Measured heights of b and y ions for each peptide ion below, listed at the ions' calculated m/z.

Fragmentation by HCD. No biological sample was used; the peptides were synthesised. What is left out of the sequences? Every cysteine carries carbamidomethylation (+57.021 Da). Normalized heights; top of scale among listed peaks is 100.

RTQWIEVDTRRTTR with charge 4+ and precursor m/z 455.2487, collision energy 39
(175.119,100) = y1
(230.477,3) = y5 3+
(258.156,18) = b2
(264.160,73) = y6 3+
(276.167,7) = y2
(286.651,3) = b4 2+
(335.525,15) = y8 3+
(377.214,8) = y3
(378.539,5) = y9 3+
(386.215,99) = b3
(395.736,26) = y6 2+
(416.234,3) = y10 3+
(453.249,6) = y7 2+
(502.783,8) = y8 2+
(533.315,4) = y4
(567.305,20) = y9 2+
(572.294,55) = b4
(623.847,6) = y10 2+
(685.378,7) = b5
(814.421,9) = b6
(1028.516,8) = b8

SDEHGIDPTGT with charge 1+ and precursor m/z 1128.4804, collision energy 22
(469.168,6) = b4
(526.189,4) = b5
(639.273,20) = b6
(660.320,6) = y7
(754.300,100) = b7
(797.379,6) = y8
(926.421,19) = y9
(952.401,8) = b9
(1009.422,7) = b10

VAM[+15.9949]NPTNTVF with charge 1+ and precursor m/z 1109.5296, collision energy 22
(318.148,2) = b3
(432.191,12) = b4
(480.245,1) = y4
(529.244,4) = b5
(630.292,19) = b6
(678.346,77) = y6
(744.334,37) = b7
(792.389,21) = y7
(845.382,62) = b8
(939.424,13) = y8
(944.451,100) = b9
(1010.461,3) = y9

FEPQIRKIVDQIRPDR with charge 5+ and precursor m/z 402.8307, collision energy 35
(175.119,36) = y1
(194.103,1) = y3 2+
(272.154,1) = y4 2+
(277.118,7) = b2
(290.146,1) = y2
(328.696,5) = y5 2+
(371.226,1) = b9 3+
(387.199,17) = y3
(392.725,46) = y6 2+
(413.910,1) = y10 3+
(450.238,19) = y7 2+
(465.944,15) = y11 3+
(499.773,34) = y8 2+
(503.639,48) = y12 3+
(546.325,100) = y13 3+
(556.315,14) = y9 2+
(578.676,6) = y14 3+
(620.362,7) = y10 2+
(734.420,4) = b12 2+

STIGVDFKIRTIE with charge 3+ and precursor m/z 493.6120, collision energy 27
(148.060,3) = y1
(189.087,22) = b2
(261.145,1) = y2
(302.171,1) = b3
(316.192,1) = y5 2+
(359.193,1) = b4
(362.192,1) = y3
(380.240,3) = y6 2+
(453.774,23) = y7 2+
(458.261,1) = b5
(511.287,8) = y8 2+
(518.293,5) = y4
(560.822,8) = y9 2+
(589.332,85) = y10 2+
(609.846,1) = b11 2+
(631.377,11) = y5
(645.874,100) = y11 2+
(696.398,7) = y12 2+
(759.472,5) = y6
(906.541,4) = y7
(1021.568,4) = y8
(1120.636,1) = y9
(1177.658,1) = y10

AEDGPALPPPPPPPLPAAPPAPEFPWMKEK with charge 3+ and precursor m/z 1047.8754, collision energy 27
(201.087,1) = b2
(276.155,1) = y2
(373.135,1) = b4
(404.250,2) = y3
(470.188,2) = b5
(535.291,1) = y4
(541.225,14) = b6
(596.297,1) = y9 2+
(654.309,56) = b7
(680.342,2) = y11 2+
(728.868,45) = y12 2+
(751.362,4) = b8
(764.387,3) = y13 2+
(818.423,6) = y6
(848.415,7) = b9
(848.432,7) = y15 2+
(945.468,2) = b10
(953.500,1) = y17 2+
(965.491,4) = y7
(1002.027,3) = y18 2+
(1042.520,5) = b11
(1050.553,31) = y19 2+
(1099.079,21) = y20 2+
(1147.606,100) = y21 2+
(1191.587,6) = y9
(1196.132,16) = y22 2+
(1244.658,64) = y23 2+
(1262.624,4) = y10
(1359.677,5) = y11
(1446.763,2) = b15
(1456.729,15) = y12
(1685.890,1) = b18
(1695.856,2) = y15

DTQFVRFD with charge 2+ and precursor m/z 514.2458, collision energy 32
(134.045,3) = y1
(217.082,11) = b2
(281.113,7) = y2
(345.140,7) = b3
(437.214,37) = y3
(492.209,4) = b4
(536.283,52) = y4
(683.351,100) = y5
(747.378,5) = b6
(811.410,44) = y6

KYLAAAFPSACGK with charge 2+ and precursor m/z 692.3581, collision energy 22
(147.113,25) = y1
(292.166,31) = b2
(364.165,18) = y3
(476.287,26) = b4
(618.361,36) = b6
(619.287,100) = y6
(765.429,76) = b7
(766.355,66) = y7
(837.392,79) = y8
(908.429,96) = y9
(979.467,99) = y10
(1092.551,88) = y11
(1255.614,94) = y12

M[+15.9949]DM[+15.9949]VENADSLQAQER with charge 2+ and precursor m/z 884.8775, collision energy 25
(175.119,18) = y1
(263.070,19) = b2
(304.162,23) = y2
(410.105,56) = b3
(432.220,32) = y3
(503.257,58) = y4
(509.173,41) = b4
(631.316,57) = y5
(638.216,35) = b5
(744.400,23) = y6
(752.259,15) = b6
(753.846,5) = y13 2+
(823.296,25) = b7
(831.432,51) = y7
(938.323,15) = b8
(946.459,91) = y8
(1017.496,54) = y9
(1131.539,89) = y10
(1138.439,7) = b10
(1260.582,100) = y11
(1266.498,7) = b11
(1359.650,43) = y12

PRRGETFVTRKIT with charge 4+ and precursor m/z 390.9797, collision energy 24
(120.066,43) = y1
(205.635,2) = b3 2+
(233.150,2) = y2
(234.146,1) = b4 2+
(254.161,1) = b2
(259.176,1) = y4 2+
(298.667,4) = b5 2+
(309.700,1) = y5 2+
(349.191,10) = b6 2+
(359.235,1) = y6 2+
(384.552,1) = y10 3+
(400.891,8) = b10 3+
(422.725,28) = b7 2+
(432.769,1) = y7 2+
(436.586,1) = y11 3+
(443.590,100) = b11 3+
(467.284,1) = b4
(481.284,78) = b12 3+
(483.293,2) = y8 2+
(517.346,2) = y4
(522.783,1) = b9 2+
(576.325,1) = y10 2+
(600.833,1) = b10 2+
(618.393,5) = y5
(664.881,1) = b11 2+
(717.462,1) = y6

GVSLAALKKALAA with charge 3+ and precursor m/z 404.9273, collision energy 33
(157.097,68) = b2
(161.092,57) = y2
(244.129,5) = b3
(274.176,5) = y3
(301.205,2) = y6 2+
(345.213,2) = y4
(357.747,20) = y7 2+
(393.266,49) = y8 2+
(428.784,100) = y9 2+
(473.308,44) = y5
(485.326,25) = y10 2+
(528.842,85) = y11 2+
(578.377,2) = y12 2+
(601.403,48) = y6
(714.487,30) = y7
(785.524,26) = y8
(856.561,35) = y9

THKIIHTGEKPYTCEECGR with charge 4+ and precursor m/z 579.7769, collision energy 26
(239.114,46) = b2
(365.722,50) = b6 2+
(416.245,17) = b7 2+
(650.256,21) = y5
(650.633,14) = y16 3+
(693.331,100) = y17 3+
(703.383,16) = b12 2+
(739.018,14) = y18 3+
(743.308,38) = y12 2+
(793.832,59) = y13 2+
(862.362,15) = y14 2+

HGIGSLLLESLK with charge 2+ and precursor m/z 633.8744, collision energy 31
(147.113,36) = y1
(195.088,100) = b2
(260.197,16) = y2
(308.172,40) = b3
(339.700,8) = b7 2+
(347.229,36) = y3
(365.193,9) = b4
(396.242,15) = b8 2+
(452.225,4) = b5
(460.764,8) = b9 2+
(476.271,20) = y4
(504.280,4) = b10 2+
(565.309,16) = b6
(589.356,15) = y5
(678.393,46) = b7
(702.440,12) = y6
(791.477,27) = b8
(815.524,8) = y7
(902.556,11) = y8
(920.520,23) = b9
(959.577,69) = y9
(1007.552,21) = b10
(1072.661,47) = y10
(1120.636,7) = b11
(1129.683,93) = y11